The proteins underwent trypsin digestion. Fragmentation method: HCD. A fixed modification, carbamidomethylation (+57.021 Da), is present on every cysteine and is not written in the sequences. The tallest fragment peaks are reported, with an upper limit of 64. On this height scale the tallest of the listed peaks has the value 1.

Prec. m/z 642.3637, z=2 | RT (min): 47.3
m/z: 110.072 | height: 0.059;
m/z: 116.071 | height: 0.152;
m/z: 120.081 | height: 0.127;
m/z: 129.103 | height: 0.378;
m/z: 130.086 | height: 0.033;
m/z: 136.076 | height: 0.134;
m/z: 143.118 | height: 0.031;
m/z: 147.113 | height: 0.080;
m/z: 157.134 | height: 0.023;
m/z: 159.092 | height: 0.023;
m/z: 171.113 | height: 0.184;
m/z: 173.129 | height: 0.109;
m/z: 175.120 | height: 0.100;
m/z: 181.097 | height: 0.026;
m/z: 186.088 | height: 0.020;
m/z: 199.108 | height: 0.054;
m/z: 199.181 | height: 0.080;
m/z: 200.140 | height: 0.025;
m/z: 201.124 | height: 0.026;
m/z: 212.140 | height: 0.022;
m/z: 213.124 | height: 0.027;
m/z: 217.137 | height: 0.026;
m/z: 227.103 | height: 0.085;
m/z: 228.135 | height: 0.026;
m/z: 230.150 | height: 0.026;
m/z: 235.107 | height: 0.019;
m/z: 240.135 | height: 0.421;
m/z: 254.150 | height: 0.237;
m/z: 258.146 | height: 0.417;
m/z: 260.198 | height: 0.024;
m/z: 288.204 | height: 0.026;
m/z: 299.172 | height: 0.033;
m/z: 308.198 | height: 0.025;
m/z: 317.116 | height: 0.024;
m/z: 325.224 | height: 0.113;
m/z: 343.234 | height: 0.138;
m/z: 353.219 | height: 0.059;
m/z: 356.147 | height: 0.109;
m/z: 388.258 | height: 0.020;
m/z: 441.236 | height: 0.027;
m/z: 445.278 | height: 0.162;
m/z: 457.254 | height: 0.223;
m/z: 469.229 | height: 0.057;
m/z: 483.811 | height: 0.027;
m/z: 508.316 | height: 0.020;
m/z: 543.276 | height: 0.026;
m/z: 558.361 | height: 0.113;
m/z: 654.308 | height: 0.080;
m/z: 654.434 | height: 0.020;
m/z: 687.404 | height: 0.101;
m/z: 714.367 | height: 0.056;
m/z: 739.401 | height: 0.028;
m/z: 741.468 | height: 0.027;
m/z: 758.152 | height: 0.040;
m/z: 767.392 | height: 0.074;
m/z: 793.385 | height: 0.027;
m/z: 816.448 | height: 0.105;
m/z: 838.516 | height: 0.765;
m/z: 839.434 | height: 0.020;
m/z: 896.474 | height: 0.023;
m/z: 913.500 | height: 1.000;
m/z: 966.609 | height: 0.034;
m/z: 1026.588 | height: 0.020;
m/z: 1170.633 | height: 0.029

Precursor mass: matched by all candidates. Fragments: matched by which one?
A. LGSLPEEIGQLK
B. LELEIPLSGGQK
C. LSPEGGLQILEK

Option A. Count the b and y ions that match: 14 for A, 2 for B and 3 for C.

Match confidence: very strong
Labelled peaks:
y8: 913.500
b3-H2O: 240.135
b3: 258.146
y1-H2O: 129.103
y8 2+: 457.254
b2: 171.113
y4: 445.278
y5: 558.361
internal-PEE: 356.147
internal-SL-CO: 173.129
y7: 816.448
y6: 687.404
internal-PE: 227.103
y1: 147.113
internal-PEEIGQ: 654.308
b4-H2O: 353.219
internal-LPEE: 469.229
internal-PE-CO: 199.108
internal-IGQ: 299.172
y1-NH3: 130.086
a2: 143.118
y11: 1170.633
a3: 230.150
internal-SL: 201.124
y2: 260.198
b9: 896.474
y9: 1026.588
internal-GQ: 186.088
y3: 388.258